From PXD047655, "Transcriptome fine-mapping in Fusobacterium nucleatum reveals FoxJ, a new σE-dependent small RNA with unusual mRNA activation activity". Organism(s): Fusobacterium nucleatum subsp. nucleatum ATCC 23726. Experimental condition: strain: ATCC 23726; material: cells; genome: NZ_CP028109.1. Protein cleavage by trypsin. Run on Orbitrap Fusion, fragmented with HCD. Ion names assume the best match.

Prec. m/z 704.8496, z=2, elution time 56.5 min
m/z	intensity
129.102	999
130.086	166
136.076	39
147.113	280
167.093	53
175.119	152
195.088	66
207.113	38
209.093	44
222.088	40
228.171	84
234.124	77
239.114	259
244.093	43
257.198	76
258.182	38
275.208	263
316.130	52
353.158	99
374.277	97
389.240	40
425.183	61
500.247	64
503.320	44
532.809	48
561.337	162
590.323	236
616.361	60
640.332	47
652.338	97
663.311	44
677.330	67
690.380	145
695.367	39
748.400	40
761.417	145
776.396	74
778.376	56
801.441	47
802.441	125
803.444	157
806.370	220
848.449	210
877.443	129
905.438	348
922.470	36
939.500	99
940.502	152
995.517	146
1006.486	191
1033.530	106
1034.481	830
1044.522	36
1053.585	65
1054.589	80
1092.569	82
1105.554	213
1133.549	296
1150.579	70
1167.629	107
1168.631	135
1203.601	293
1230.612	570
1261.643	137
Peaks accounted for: 147.11 y1 | 389.24 y3 | 1150.58 y9 | 640.33 y10++ | 663.31 b5 | 776.40 b6 | 905.44 b7 | 1133.55 b9 | 129.10 y1-H2O | 130.09 y1-NH3 | 1261.64 y10-H2O | 748.40 a6 | 877.44 a7 | 1105.55 a9
Hits:
1. EEKEFLQ(+0.98)DLEK (98%)
Modified residues: deamidation on Q7; Molecular formula: C62H97N13O24; Monoisotopic mass: 1407.6769 Da; Backbone bonds with an ion: 8 of 10; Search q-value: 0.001; Organism: Fusobacterium nucleatum; Residues the ladder does not order: K3-F5